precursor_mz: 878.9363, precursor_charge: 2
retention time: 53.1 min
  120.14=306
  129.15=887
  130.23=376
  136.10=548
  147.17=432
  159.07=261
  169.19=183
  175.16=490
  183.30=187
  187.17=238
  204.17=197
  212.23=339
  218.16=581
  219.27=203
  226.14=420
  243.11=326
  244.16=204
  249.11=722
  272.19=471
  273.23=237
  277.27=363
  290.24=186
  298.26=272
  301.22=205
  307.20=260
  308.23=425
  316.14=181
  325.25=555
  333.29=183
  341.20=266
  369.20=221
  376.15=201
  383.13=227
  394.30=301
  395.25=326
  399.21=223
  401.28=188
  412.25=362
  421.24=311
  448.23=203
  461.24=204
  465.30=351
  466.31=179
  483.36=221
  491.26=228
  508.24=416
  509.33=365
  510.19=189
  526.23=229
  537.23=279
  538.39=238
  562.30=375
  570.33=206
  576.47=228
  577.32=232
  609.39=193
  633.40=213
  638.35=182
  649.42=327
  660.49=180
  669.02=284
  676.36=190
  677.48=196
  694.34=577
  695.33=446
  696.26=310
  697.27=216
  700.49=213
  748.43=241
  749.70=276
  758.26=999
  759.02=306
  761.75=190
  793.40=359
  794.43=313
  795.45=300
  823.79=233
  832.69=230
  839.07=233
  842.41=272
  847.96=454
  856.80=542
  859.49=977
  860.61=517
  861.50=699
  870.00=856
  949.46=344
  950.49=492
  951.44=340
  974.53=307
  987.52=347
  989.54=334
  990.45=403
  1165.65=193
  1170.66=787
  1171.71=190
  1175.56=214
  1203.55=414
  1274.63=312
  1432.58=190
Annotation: 175.16 (y1 +R), 562.30 (y4 +MQQ), 649.42 (y5 +S), 859.49 (y7 +PL), 987.52 (y8 +Q), 1203.55 (y10 +SE), 1274.63 (y11 +A), 1432.58 (y13 +SA), 212.23 (b2 +NP), 325.25 (b3 +L), 412.25 (b4 +S), 483.36 (b5 +A), 842.41 (y7-NH3), 307.20 (b3-H2O), 308.23 (b3-NH3), 394.30 (b4-H2O), 395.25 (b4-NH3), 465.30 (b5-H2O), 537.23 (b6-NH3), 526.23 (a6), 870.00 (precursor-H2O^2), 860.61 (y7+i)
Putative peptide: NPLSAASEQPLSMQQR, 0.99
Elemental formula: C72H121N23O26S; Mass error: +0.4 ppm; Matched intensity: 26%; Stretches of unproven order: N1-P2, S7-E8, P10-L11, M13-Q15

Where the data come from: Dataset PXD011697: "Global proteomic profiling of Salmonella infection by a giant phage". Recorded for this sample: organism: Salmonella enterica serovar Typhimurium; material: cells; medium: M9CA medium with glucose. Digested with trypsin. Instrument for these spectra: Orbitrap Fusion Lumos. Fragment tolerance: 0.5 m/z.